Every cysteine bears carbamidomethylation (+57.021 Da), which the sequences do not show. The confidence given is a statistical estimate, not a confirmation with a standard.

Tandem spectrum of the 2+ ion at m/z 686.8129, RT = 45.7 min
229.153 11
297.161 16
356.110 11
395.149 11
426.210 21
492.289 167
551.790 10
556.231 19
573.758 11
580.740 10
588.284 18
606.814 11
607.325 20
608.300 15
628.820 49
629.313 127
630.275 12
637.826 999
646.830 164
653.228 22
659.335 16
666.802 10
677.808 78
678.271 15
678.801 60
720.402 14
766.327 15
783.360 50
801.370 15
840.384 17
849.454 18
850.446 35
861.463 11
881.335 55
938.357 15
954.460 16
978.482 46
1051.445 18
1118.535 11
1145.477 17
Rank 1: RAS[Phospho]EELDGLFR (almost certain)
Error: -5.2 ppm
Share of listed intensity explained: 71%
Backbone bonds with an ion: 8 of 10
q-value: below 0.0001
Species: Homo sapiens
Assignments: 297.161 b3-H3PO4+, 395.149 b3+, 426.210 b4-H3PO4+, 492.289 y4+, 607.325 y5+, 637.826 p-H3PO4++, 653.228 b5+, 677.808 p-H2O++, 720.402 y6+, 766.327 b6+, 783.360 b7-H3PO4+, 840.384 b8-H3PO4+, 849.454 y7+, 881.335 b7+, 938.357 b8+, 978.482 y8+, 1051.445 b9+, 1118.535 y10-H3PO4+, 1145.477 y9+

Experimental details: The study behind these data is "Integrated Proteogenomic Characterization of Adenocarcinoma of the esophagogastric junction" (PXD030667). The sample under study is from Homo sapiens. Enzyme used for proteolysis: trypsin. Instrument for these spectra: autoflex.